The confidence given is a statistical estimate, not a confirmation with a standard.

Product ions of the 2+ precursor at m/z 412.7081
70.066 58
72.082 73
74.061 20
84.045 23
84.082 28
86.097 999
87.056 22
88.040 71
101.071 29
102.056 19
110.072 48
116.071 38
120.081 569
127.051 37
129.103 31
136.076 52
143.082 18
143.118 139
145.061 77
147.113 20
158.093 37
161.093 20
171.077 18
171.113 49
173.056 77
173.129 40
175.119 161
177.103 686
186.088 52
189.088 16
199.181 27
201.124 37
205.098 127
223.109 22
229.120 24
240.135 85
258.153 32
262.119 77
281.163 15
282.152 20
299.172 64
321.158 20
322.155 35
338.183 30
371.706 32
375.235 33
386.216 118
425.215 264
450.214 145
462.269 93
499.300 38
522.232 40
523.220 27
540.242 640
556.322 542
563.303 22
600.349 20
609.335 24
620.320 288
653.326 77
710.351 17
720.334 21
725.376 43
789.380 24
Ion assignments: 175.119 y1, 322.155 y2, 450.214 y3, 563.303 y4, 282.152 y4^2, 620.320 y5, 205.098 b2, 262.119 b3, 158.093 y1-17, 386.216 y3-64, 499.300 y4-64, 556.322 y5-64, 177.103 a2, 143.118 internal GL-28, 171.113 internal GL, 299.172 internal GLQ, 84.045 imm Q-17, 86.097 imm L/I, 101.071 imm Q, 120.081 imm F
Best candidate: GFGLQM[Oxidation]R
Confidence: 0.95
Could also be: nothing close
Error: +0.7 ppm; Explained intensity: 63%; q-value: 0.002; Neutral mass: 823.402 Da; Order not fixed by the main ion series: G1-F2

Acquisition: In terms of species, the sample is from Enterobacter cloacae. The sample: strain: ATCC 23355; material: cell lysate; extract: streptavidin enrichment of click-labelled proteins. Proteins were digested with trypsin. Source instrument: Q Exactive Plus. Note that fragments of known charge are reported as if singly charged.